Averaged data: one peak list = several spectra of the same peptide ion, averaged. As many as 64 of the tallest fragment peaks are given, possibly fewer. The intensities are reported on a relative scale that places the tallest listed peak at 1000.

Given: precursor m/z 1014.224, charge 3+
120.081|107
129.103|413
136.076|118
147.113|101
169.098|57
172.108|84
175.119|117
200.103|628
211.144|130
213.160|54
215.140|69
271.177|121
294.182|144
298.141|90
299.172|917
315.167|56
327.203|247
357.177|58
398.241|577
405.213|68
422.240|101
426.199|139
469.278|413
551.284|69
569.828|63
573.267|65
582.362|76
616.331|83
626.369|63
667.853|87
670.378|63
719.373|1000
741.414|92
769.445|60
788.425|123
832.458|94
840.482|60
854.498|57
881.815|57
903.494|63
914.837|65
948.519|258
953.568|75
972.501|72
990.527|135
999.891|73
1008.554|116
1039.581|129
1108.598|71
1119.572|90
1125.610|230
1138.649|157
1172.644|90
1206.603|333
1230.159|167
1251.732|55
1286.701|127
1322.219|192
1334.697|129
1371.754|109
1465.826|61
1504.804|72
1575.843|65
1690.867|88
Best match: (+43.01)-GVVVAIDKDVVLVDAGLKSESAIPAEQFK
Confidence: confident, 99%
PTMs: carbamylation on the N-terminus
Chemical formula: C136H226N34O44
Monoisotopic mass: 3039.6492 Da
Share of listed intensity explained: 82%
Protein: Small ribosomal subunit protein bS1 (rpsA, P0AG67)
Protein's organism: Escherichia coli
Peak labels:
120.081: imm F
129.103: y1-H2O+
147.113: y1+
169.098: int. PA
172.108: a2+
200.103: b2+
211.144: int. IP
213.160: int. VL
271.177: a3+
294.182: y2+
298.141: int. PAE
299.172: b3+
357.177: int. DAGL
398.241: b4+
405.213: y3-NH3+
422.240: y3+
426.199: int. PAEQ
469.278: b5+
551.284: y4+
569.828: b11++
573.267: int. PAEQF
582.362: b6+
626.369: b12++
667.853: y12++
719.373: y6+
788.425: y15++
832.458: y7+
903.494: y8+
914.837: y26+++
990.527: y9+
1008.554: parent-NH3+++
1039.581: b10+
1108.598: y21++
1119.572: y10+
1138.649: b11+
1172.644: y22++
1206.603: y11+
1230.159: y23++
1251.732: b12+
1286.701: y24++
1322.219: y25++
1334.697: y12+
1371.754: y26++
1465.826: b14+
1504.804: y14+
1575.843: y15+
1690.867: y16+

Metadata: Species: Escherichia coli. Fragmented using HCD.